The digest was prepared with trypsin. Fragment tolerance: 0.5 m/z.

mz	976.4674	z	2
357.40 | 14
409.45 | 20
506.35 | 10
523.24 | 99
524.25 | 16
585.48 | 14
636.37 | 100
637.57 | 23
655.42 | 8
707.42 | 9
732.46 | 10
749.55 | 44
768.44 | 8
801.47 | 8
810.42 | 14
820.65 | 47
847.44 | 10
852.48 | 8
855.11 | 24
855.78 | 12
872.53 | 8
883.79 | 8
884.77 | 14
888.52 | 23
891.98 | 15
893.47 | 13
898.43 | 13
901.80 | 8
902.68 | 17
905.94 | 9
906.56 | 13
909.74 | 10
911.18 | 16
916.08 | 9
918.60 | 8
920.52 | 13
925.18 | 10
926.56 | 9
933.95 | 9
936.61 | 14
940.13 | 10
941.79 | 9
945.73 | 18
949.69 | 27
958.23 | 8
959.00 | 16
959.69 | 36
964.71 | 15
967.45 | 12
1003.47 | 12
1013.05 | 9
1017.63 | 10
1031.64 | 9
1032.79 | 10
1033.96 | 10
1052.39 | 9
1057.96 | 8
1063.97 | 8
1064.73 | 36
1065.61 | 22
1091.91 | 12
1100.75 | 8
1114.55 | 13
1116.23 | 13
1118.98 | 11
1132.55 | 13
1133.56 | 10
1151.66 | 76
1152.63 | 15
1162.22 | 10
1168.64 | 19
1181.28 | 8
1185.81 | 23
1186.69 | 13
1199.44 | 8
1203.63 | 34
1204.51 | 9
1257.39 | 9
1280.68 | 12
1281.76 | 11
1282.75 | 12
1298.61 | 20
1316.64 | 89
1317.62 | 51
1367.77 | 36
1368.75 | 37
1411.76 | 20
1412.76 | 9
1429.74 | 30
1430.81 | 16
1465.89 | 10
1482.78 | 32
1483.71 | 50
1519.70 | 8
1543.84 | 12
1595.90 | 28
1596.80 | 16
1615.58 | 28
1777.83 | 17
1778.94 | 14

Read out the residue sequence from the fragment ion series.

Neutral precursor mass: 1950.920 Da, from m/z 976.4674 at charge 2+.

y series, C-terminal end first, starting from the mass of water plus a proton (19.018):
y 409.45: +390.43 = a gap that this step does not resolve
y 523.24: +113.79 = N
y 636.37: +113.13 = L/I
y 749.55: +113.18 = L/I
y 820.65: +71.10 = A
y 949.69: +129.04 = E
y 1064.73: +115.04 = D
y 1151.66: +86.93 = S
y 1280.68: +129.02 = E
y 1367.77: +87.09 = S
y 1482.78: +115.01 = D
y 1595.90: +113.12 = L/I
Subtract the last y ion from the whole peptide (MH+): 356.03 = a gap that this step does not resolve

The b ladder begins at 1.007 (a proton) and is read from the N-terminus:
b 357.40: +356.39 = a gap that this step does not resolve
b 585.48: +228.08 = perhaps D + L/I, or E + V, or M + P, or N + N (order unknown)
b 801.47: +215.99 = perhaps C + L/I, or D + T, or E + S (order unknown)
b 888.52: +87.05 = S
b 1003.47: +114.95 = D
b 1132.55: +129.08 = E
b 1203.63: +71.08 = A
b 1316.64: +113.01 = L/I
b 1429.74: +113.10 = L/I
b 1543.84: +114.10 = N
b 1777.83: +233.99 = a gap that this step does not resolve
Step from the final b ion to the whole peptide (MH+ - H2O): 156.09 = R

That gives (356.39 Da)LDSESDEALLN(233.99 Da)R; these steps do not settle the rest. L stands for leucine or isoleucine, which have the same mass.

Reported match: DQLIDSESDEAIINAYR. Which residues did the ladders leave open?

356.39: DQL, 356.170 by calculation
233.99: AY, 234.100 by calculation
Calculated mass 1950.917 Da; observed 1950.920 Da.

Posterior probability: 99%
Labelled peaks:
357.40,b3
409.45,y3
506.35,y4-NH3
523.24,y4
524.25,y4 iso1
585.48,b5
636.37,y5
637.57,y5 iso1
655.42,b6-NH3
749.55,y6
801.47,b7
820.65,y7
855.11,y15²⁺
888.52,b8
949.69,y8
967.45,prec-H2O²⁺
1003.47,b9
1064.73,y9
1065.61,y9 iso1
1114.55,b10-H2O
1132.55,b10
1133.56,b10 iso1
1151.66,y10
1152.63,y10 iso1
1203.63,b11
1204.51,b11 iso1
1280.68,y11
1281.76,y11 iso1
1298.61,b12-H2O
1316.64,b12
1317.62,b12 iso1
1367.77,y12
1368.75,y12 iso1
1411.76,b13-H2O
1429.74,b13
1430.81,b13 iso1
1482.78,y13
1543.84,b14
1595.90,y14
1596.80,y14 iso1
1777.83,b16
1778.94,b16 iso1